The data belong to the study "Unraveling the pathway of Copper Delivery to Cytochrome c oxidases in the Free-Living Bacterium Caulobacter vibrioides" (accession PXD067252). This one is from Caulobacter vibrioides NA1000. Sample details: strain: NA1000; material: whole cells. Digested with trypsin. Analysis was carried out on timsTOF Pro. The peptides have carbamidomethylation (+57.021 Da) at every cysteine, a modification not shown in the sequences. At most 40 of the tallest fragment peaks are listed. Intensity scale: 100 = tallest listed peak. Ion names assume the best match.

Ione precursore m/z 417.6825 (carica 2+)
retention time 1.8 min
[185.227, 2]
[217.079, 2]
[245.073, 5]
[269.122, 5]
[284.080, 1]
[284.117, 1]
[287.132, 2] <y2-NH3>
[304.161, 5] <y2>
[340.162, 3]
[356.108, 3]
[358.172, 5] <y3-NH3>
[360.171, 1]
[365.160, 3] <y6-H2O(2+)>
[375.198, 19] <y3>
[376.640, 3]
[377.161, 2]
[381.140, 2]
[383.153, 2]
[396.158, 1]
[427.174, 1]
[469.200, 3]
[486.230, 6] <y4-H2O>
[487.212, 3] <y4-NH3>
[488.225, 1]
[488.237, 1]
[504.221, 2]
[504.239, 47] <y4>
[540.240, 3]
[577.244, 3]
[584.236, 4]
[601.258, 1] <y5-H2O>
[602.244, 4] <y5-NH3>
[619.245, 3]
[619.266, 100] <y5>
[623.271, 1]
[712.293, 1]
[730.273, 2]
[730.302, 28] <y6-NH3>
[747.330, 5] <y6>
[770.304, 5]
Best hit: SQDEAER
P(correct): 99%
Modified residues: none
Mass error: -1.3 ppm
Explained intensity: 78%
Bonds covered: 5 of 6
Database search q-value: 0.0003
From protein: Large ribosomal subunit protein bL9 (rplI, B8GVN4)
Protein positions: 147-153
Taxon: Caulobacter vibrioides
Precursor neutral mass: 833.350 Da
Stretches of unproven order: E6-R7